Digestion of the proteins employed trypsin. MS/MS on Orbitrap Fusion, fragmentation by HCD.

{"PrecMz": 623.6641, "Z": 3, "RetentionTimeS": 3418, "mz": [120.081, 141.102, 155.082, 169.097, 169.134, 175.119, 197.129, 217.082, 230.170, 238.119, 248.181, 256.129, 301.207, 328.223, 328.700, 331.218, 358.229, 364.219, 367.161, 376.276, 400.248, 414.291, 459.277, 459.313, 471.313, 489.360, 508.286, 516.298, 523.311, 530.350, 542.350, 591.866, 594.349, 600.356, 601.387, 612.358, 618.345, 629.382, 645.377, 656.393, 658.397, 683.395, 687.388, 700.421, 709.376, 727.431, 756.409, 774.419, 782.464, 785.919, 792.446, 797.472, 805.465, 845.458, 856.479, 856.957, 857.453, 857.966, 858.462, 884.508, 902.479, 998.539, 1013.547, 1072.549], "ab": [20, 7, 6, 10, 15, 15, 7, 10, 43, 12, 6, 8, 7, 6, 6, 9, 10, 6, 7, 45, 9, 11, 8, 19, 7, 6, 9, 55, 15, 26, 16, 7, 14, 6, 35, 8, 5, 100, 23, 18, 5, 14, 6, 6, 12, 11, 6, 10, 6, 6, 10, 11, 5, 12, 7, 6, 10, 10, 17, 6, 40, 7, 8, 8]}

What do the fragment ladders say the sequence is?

Precursor neutral mass is 1867.970 Da (m/z 623.6641, charge state 3+).

y series, C-terminal end first, starting from the mass of water plus a proton (19.018):
y1 376.276: +357.258 = K(+229.16)
y2 523.311: +147.035 = M(+15.99)
y3 594.349: +71.038 = A
y4 709.376: +115.027 = D
From the final y ion to the full peptide (MH+): 1159.60 = residues left unassigned

Here is the b series, read from the N-terminus and starting from a proton (1.007):
b1 358.229: +357.222 = Q with the terminal +229.16
b2 459.277: +101.048 = T
b3 516.298: +57.021 = G
b4 629.382: +113.084 = L/I
b6 797.472: +168.090 = possibly A + P (order not shown)
b7 884.508: +87.036 = S
b8 1013.547: +129.039 = E

Between the cleavages of b 1013.547 and y 709.376, by the precursor mass: 147.06 = F

Partial sequence: (tmt)-QTGL<gap 168.090>SEFDAM(ox)K(tmt). I and L are not distinguished.

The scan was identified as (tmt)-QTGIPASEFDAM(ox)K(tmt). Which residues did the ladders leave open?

PA weighs 168.090, for the gap of 168.090.
Whole peptide: calculated 1867.976 Da, measured 1867.970.

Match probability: 0.99
Annotated peaks: 120.081 F immonium; 230.170 intact tag; 238.119 int(PAS-H2O); 256.129 int(PAS); 358.229 b1; 376.276 y1; 459.277 b2; 459.313 y2-CH4SO; 516.298 b3; 523.311 y2; 530.350 y3-CH4SO; 594.349 y3; 601.387 a4; 612.358 b4-NH3; 629.382 b4; 645.377 y4-CH4SO; 709.376 y4; 792.446 y5-CH4SO; 797.472 b6; 884.508 b7; 1013.547 b8
Probable second peptide in the scan: (tmt)-ALQNAESEVAALNRR [z=3] - 175.119 y1; 331.218 y2; 414.291 b2; 542.350 b3; 656.393 b4; 700.421 y6; 727.431 b5; 856.479 b6; 1072.549 b8